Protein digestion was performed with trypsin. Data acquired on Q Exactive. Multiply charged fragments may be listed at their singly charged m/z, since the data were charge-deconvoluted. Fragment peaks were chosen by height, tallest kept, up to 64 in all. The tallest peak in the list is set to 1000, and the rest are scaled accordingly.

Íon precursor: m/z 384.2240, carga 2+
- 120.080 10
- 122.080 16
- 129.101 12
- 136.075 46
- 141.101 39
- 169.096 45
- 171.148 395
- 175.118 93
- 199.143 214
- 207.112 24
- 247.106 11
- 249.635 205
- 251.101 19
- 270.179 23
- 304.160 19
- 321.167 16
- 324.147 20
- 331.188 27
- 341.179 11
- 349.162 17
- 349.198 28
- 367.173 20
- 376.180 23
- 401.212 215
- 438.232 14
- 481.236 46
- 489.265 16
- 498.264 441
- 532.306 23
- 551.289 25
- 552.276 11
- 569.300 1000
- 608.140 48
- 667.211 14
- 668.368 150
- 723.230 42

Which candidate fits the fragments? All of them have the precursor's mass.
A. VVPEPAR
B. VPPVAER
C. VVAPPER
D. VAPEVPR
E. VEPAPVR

Option C. b and y ions matched: 4 for A, 3 for B, 9 for C, 2 for D and 2 for E.

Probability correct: 0.99
Marked peaks:
  141.101 int(AP-CO)
  169.096 int(AP)
  171.148 a2
  175.118 y1
  199.143 b2
  249.635 y4²⁺
  270.179 b3
  304.160 y2
  401.212 y3
  481.236 y4-NH3
  498.264 y4
  551.289 y5-H2O
  552.276 y5-NH3
  569.300 y5
  668.368 y6